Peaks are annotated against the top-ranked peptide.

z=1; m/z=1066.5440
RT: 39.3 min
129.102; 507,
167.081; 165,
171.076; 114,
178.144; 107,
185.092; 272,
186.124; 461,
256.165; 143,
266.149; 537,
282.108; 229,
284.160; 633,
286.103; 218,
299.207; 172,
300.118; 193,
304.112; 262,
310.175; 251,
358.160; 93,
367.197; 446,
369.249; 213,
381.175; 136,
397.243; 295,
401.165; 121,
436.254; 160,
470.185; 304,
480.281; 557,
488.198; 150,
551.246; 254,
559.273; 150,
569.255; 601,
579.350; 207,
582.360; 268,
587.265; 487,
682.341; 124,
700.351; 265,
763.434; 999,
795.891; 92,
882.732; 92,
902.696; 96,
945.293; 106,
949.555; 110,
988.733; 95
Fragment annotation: y2 +KY 310.175, y3 +G 367.197, y4 +L 480.281, y5 +V 579.350, y7 +PS 763.434, b3 +STD 304.112, b4 +P 401.165, b5 +S 488.198, b6 +V 587.265, b7 +L 700.351, b5-H2O 470.185, b6-H2O 569.255, b7-H2O 682.341, a6 559.273, PS-H2O internal 167.081, PS internal 185.092, GK internal 186.124, PSV-H2O internal 266.149, DPS-H2O internal 282.108, PSV internal 284.160, LGK internal 299.207, DPS internal 300.118, PSVL internal 397.243, PSVLGK internal 582.360
Possible peptides:
  STDPSVLGKY	confident
PTMs: none
Elemental formula: C47H75N11O17
Calculated mass: 1065.5342 Da
Error: +2.3 ppm
Share of listed intensity explained: 76%
Bond coverage: 6 of 9
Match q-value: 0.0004
Organism: Homo sapiens
Residues whose order the peaks leave open: S1-D3, K9-Y10

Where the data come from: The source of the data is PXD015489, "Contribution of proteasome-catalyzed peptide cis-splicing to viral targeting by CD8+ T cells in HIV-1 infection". Biological source: Homo sapiens. The study asks whether proteasome-catalyzed peptide cis-splicing generates HLA class I-bound HIV-1 epitopes on infected cells. HLA-I peptides were immunoprecipitated from HIV-1-infected and uninfected human cell lines (C8166 T cells and CD4.221 single HLA allele transfectants) and sequenced de novo by LC-MS/MS to find spliced viral peptides. Sample details: strain: C8166; material: T cell line cells; treatment: HIV-1 IIIB infection; extract: HLA class I-bound peptides (W6/32 immunoprecipitation). Data were acquired on peptides that had not been treated with a protease. Mass spectrometer used: Orbitrap Fusion Lumos.